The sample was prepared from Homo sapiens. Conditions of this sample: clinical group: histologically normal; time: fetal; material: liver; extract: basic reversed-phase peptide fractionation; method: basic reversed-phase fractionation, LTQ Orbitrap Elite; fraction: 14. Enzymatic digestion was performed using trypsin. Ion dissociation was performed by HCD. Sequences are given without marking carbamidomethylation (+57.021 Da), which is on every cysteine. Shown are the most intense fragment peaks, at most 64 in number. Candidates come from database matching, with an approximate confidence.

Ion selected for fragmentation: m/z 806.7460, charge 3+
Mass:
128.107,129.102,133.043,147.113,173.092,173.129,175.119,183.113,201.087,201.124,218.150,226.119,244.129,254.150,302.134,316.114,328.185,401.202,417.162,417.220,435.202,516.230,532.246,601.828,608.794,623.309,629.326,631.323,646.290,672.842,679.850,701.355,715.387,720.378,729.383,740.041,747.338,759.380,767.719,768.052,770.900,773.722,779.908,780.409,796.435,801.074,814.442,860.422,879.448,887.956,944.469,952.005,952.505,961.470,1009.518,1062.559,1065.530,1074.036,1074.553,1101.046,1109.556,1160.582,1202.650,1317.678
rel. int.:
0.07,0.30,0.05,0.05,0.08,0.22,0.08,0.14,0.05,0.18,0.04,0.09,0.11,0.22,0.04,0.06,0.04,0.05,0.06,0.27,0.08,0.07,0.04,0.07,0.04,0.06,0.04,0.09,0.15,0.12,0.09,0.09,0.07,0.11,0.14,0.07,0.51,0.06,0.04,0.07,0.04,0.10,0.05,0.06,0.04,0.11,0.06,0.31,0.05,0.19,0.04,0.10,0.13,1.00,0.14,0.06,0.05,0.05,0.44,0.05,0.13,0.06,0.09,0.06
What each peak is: 173.092 TA internal, 173.129 a2, 175.119 y1, 183.113 b2-H2O, 201.087 AE internal, 201.124 b2, 244.129 DK internal, 254.150 b3-H2O, 302.134 TAE internal, 316.114 AED internal, 401.202 b4, 417.162 TAED internal, 417.220 y3, 516.230 b5, 532.246 y4, 601.828 y10^2, 608.794 b12^2, 646.290 y5, 672.842 b13^2, 720.378 b14-H2O^2, 729.383 b14^2, 740.041 y20^3, 747.338 y6, 770.900 b15-H2O^2, 773.722 y21^3, 779.908 b15^2, 780.409 y13^2, 801.074 parent-NH3^3, 860.422 y7, 879.448 y16-NH3^2, 887.956 y16^2, 952.005 y17^2, 952.505 y17^2 isotope, 961.470 y8, 1009.518 y18^2, 1065.530 b20^2, 1074.036 y19^2, 1074.553 y9, 1101.046 y20-NH3^2, 1109.556 y20^2, 1202.650 y10, 1317.678 y11
Match: VTAEDKGTGNKN[Deamidated]KITITNDQNR (confidence 90%); alternatively VTAEDKGTGN[Deamidated]KNKITITNDQNR (confidence 10%)
Chemical formula: C98H168N32O39
Monoisotopic mass: 2417.2146 Da
Precursor error: +0.6 ppm
Cleavages seen: 18 of 21
Residues whose order the peaks leave open: G7-G9, N10-K11